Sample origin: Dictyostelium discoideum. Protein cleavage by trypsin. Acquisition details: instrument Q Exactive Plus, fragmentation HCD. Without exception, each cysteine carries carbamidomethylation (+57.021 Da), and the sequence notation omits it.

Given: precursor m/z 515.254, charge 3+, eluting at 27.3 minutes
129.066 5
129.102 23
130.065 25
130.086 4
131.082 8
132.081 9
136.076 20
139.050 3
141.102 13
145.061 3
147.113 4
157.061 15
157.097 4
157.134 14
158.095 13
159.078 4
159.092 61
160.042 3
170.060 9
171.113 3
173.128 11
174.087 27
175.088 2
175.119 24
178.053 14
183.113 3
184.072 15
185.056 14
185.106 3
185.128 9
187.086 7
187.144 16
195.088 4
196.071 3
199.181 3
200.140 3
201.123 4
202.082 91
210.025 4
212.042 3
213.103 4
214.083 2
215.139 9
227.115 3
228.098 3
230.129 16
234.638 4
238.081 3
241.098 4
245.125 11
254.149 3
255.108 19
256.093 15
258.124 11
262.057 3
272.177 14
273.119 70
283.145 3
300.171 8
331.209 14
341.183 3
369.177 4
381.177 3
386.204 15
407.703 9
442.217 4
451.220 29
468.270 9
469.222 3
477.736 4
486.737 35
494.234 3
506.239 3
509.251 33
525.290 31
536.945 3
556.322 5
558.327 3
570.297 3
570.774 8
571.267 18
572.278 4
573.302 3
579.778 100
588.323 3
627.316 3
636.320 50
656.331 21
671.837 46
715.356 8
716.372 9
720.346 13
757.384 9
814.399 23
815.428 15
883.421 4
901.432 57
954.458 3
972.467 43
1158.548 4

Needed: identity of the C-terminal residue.
It is arginine (R).

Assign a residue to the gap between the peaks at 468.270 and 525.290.
The gap equals 57.020 and corresponds to glycine (G), which has a residue mass of 57.021.

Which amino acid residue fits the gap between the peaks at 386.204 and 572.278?
The step is 186.074; tryptophan (W) has residue mass 186.079 and matches it.

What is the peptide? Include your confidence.
NSAIWASGTMGHGVR (firm)

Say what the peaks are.
y11(2+): 579.778
b2: 202.082
b3: 273.119
imm W: 159.092
y9: 901.432
y12(2+): 636.320
y13(2+): 671.837
y10: 972.467
y10(2+): 486.737
parent-H2O(3+): 509.251
y5: 525.290
y9(2+): 451.220
a2: 174.087
y1: 175.119
internal GV-CO: 129.102
y8: 814.399
y6: 656.331
b3-H2O: 255.108
y11-NH3(2+): 571.267
internal WA-CO: 230.129
b2-H2O: 184.072
b4: 386.204
b3-NH3: 256.093
internal IW-CO: 272.177
y3: 331.209
internal AI-CO: 157.134
b2-NH3: 185.056
y1-NH3: 158.095
internal WA: 258.124
a3: 245.125
y8(2+): 407.703
y4: 468.270
internal AI: 185.128
y7: 757.384
internal SA-CO: 131.082
y14(2+): 715.356
y11-H2O(2+): 570.774
internal IW: 300.171
y10-H2O(2+): 477.736
b4-NH3: 369.177
y11: 1158.548
b5: 572.278
y9-H2O: 883.421
internal GH: 195.088
y4(2+): 234.638
y9-H2O(2+): 442.217
internal SA: 159.078
internal GV: 157.097
y12-H2O(2+): 627.316
y10-H2O: 954.458
internal SG: 145.061
a2 iso1: 175.088

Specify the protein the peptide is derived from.
Comitin (comA, Q03380), residues 81 to 95.

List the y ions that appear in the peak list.
y1, y3, y4, y5, y6, y7, y8, y9, y10, y11, y12, y13 and y14.